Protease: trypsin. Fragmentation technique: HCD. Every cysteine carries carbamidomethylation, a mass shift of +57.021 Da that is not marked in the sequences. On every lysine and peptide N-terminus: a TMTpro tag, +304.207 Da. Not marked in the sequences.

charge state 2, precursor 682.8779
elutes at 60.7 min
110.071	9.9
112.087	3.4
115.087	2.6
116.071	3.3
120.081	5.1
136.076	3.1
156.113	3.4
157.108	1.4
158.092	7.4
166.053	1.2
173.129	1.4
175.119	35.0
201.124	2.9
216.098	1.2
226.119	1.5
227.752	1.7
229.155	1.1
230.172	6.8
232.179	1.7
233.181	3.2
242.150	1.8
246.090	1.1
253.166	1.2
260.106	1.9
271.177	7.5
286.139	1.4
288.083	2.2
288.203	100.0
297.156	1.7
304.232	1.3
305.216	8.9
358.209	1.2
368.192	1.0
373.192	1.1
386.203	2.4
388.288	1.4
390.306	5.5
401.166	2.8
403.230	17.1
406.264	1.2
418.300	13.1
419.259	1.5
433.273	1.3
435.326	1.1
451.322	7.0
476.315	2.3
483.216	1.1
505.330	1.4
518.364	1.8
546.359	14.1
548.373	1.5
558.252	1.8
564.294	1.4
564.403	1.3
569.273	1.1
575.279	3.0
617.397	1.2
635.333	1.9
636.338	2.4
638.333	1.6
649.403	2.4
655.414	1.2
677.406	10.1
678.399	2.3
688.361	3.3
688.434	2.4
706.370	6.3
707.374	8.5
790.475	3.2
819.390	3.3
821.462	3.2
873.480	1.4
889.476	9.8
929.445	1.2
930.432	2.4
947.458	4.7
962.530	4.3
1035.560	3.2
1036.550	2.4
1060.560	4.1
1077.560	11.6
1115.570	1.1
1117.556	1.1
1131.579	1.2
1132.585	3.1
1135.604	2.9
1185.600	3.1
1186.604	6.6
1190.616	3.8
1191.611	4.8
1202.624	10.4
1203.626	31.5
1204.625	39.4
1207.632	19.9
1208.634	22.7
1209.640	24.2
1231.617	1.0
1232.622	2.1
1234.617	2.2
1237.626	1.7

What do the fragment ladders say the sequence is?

The 2+ precursor ion, m/z 682.8779, has neutral mass 1363.741 Da.

Stepping through the y ions from the C-terminus, beginning from water plus a proton (19.018):
y1 175.119: +156.101 = R
y2 288.203: +113.084 = L/I
y3 403.230: +115.027 = D
y5 575.279: +172.049 = possibly D + G (order not shown)
y6 688.361: +113.082 = L/I
y7 819.390: +131.029 = M
y8 947.458: +128.068 = Q
Spacing between the final y ion and MH+: 417.29 = L/I with the terminal +304.21

Starting from a proton (1.007), the b series reads from the N-terminus:
b1 418.300: +417.293 = L/I with the terminal +304.21
b2 546.359: +128.059 = Q
b3 677.406: +131.047 = M
b4 790.475: +113.069 = L/I
b6 962.530: +172.055 = possibly D + G (order not shown)
b7 1077.560: +115.030 = D
Gap from the last b ion to MH+ - H2O: 269.18 = possibly L/I + R (order not shown)

That gives LQML<gap 172.055>DLR; these steps do not settle the rest. Any L could be I.

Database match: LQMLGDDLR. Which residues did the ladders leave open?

172.055 = GD (calculated 172.048)
Its calculated mass is 1363.745 Da, and the precursor gives 1363.741.

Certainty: confident, 99%
Marked peaks: {"immonium R-NH3": 112.087, "y1-H2O+": 157.108, "y1-NH3+": 158.092, "y1+": 175.119, "int QM": 260.106, "y2-NH3+": 271.177, "int LGD": 286.139, "int GDD": 288.083, "y2+": 288.203, "cleaved tag": 305.216, "int QML": 373.192, "y3-NH3+": 386.203, "a1+": 390.306, "int LGDD": 401.166, "y3+": 403.230, "b1+": 418.300, "a2+": 518.364, "b2+": 546.359, "y5-NH3+": 558.252, "y5+": 575.279, "a3+": 649.403, "b3+": 677.406, "y6+": 688.361, "b4+": 790.475, "y7+": 819.390, "y8-H2O+": 929.445, "y8-NH3+": 930.432, "y8+": 947.458, "b6+": 962.530, "b7+": 1077.560}